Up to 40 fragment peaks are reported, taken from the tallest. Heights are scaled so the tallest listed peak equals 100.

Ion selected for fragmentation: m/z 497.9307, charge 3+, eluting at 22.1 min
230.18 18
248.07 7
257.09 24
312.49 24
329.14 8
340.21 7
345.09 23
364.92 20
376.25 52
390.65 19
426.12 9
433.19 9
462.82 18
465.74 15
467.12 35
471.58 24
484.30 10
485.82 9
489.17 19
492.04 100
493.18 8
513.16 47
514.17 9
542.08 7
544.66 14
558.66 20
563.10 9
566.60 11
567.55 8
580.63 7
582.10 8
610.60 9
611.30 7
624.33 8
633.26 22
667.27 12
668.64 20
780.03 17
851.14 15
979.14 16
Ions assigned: 257.09 -> y2^2; 345.09 -> b1; 376.25 -> y1; 390.65 -> b4^2; 426.12 -> b5^2; 492.04 -> prec-18^3; 513.16 -> y2; 514.17 -> y2 13C; 558.66 -> b7^2; 624.33 -> y3-17; 633.26 -> b3; 780.03 -> b4; 851.14 -> b5; 979.14 -> b6
Proposed sequence: (tmt)-DQC(cam)FAQHK(tmt) (secure)
Modifications: a TMT 6/10/11-plex tag on the N-terminus, carbamidomethylation on C3 and a TMT 6/10/11-plex tag on K8
Calculated monoisotopic mass: 1490.7706 Da
Precursor mass error: -0.2 ppm
Share of listed intensity explained: 53%
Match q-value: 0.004
Measured neutral mass: 1490.770 Da

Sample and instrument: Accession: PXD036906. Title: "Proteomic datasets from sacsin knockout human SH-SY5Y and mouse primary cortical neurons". Sample source (organism): Mus musculus. The study asks how loss of sacsin, the protein mutated in the inherited cerebellar ataxia ARSACS, causes cellular deficits. Sacsin knockout and wild type human SH-SY5Y cells and mouse primary cortical neurons were profiled by proteome, phosphoproteome, kinome and surfaceome analyses. The single run here is a TMT-multiplexed primary neuron proteome search result that combines both genotypes. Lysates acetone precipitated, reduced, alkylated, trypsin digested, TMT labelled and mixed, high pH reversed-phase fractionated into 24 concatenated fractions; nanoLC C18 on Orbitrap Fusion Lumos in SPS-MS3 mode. The digesting enzyme was trypsin. Fragmented using CID. The fragment scans are low resolution (about ±0.5 m/z).